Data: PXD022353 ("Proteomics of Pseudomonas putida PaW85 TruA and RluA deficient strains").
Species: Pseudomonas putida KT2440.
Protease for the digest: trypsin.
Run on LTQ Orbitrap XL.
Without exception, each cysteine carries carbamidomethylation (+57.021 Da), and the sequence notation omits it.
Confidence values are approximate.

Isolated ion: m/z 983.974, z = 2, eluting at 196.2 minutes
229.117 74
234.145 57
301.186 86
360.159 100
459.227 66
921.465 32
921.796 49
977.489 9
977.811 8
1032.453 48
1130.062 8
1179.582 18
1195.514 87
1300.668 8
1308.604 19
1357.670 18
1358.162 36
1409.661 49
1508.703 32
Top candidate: DLMVVTLYSEAQNSDPGK, probability 90%
Molecular formula: C84H135N21O31S | Share of listed intensity explained: 70% | Bond coverage: 8 of 17 | Source protein: DUF541 domain-containing protein (PP_0886, Q88PG4) | Protein positions: 46-63 | Neutral mass: 1965.933 Da
Peak annotations:
b2	229.117
y3	301.186
b3	360.159
b4	459.227
y10	1032.453
y11	1195.514
y12	1308.604
y13	1409.661
y14	1508.703